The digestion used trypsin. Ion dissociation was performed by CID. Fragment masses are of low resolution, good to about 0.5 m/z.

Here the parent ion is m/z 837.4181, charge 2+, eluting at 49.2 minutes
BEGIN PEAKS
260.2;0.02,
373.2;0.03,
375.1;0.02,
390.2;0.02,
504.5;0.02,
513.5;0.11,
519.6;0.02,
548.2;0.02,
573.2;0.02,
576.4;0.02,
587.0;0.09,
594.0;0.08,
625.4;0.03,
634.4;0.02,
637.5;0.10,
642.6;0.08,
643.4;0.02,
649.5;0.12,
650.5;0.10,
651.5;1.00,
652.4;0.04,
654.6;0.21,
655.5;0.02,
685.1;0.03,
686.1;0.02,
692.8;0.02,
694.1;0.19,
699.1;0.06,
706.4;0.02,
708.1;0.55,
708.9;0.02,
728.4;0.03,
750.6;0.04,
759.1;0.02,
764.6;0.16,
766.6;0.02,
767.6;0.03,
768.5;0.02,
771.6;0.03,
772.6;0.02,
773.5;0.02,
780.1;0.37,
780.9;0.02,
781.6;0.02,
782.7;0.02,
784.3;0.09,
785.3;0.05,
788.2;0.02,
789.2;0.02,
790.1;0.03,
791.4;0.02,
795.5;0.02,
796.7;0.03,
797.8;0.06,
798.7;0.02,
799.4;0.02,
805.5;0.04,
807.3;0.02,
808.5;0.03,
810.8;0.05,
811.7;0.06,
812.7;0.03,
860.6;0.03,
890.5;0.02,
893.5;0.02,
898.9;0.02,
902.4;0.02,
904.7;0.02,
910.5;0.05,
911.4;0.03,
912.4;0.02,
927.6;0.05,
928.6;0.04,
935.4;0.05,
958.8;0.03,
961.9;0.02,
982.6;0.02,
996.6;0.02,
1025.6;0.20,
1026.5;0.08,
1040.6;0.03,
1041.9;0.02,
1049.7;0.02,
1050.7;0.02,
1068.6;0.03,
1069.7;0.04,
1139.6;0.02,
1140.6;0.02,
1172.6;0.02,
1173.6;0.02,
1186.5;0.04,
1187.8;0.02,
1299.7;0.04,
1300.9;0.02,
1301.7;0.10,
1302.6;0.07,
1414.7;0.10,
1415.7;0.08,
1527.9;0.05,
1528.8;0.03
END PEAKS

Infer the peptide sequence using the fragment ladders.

The precursor ion at m/z 837.4181 carries charge 2+, so its neutral mass is 1672.822 Da.

y-ion ladder, read starting at the C-terminus, from H2O plus a proton (19.018):
y? 649.5: +630.5 = an unresolved gap
y? 764.6: +115.1 = D
y? 1049.7: +285.1 = a gap that could be E + R, or V + W
y? 1299.7: +250.0 = a gap that could be H + L/I, or S + Y
Between the last y ion and the whole peptide (MH+): 374.1 = an unresolved gap

In the b series, reading runs from the N-terminus and begins at a proton (1.007):
b? 375.1: +374.1 = an unresolved gap
b? 625.4: +250.3 = a gap that could be H + L/I, or S + Y
b? 781.6: +156.2 = R
b? 910.5: +128.9 = E
b? 1025.6: +115.1 = D
b? 1172.6: +147.0 = F
b? 1301.7: +129.1 = E
b? 1414.7: +113.0 = L/I
b? 1527.9: +113.2 = L/I
Interval from the last b ion to the full peptide (MH+ less H2O): 127.9 = K/Q

Partial sequence: [gap 374.1][gap 250.3]REDFELL(K/Q). L = Leu or Ile.

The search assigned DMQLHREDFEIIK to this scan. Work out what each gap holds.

DMQ accounts for the 374.1 gap (calc. 374.126).
LH accounts for the 250.3 gap (calc. 250.143).
The peptide's calculated mass is 1672.824 Da.

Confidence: 99%
Peaks accounted for: b10^2+ = 651.5, b11^2+ = 708.1, y12^2+ = 780.1, b8 = 1025.6, y6 = 764.6, y5 = 649.5, b8^2+ = 513.5, b11 = 1414.7, b10 = 1301.7, b9^2+ = 587.0, y9^2+ = 594.0, b8 iso1 = 1026.5, b10-H2O^2+ = 642.6, b11 iso1 = 1415.7, b10 iso1 = 1302.6, b7 = 910.5, b12 = 1527.9, y10 = 1299.7, b5 = 625.4, b7 iso1 = 911.4, b12 iso1 = 1528.8, b9 = 1172.6, b3 = 375.1, b6 = 781.6, y8 = 1049.7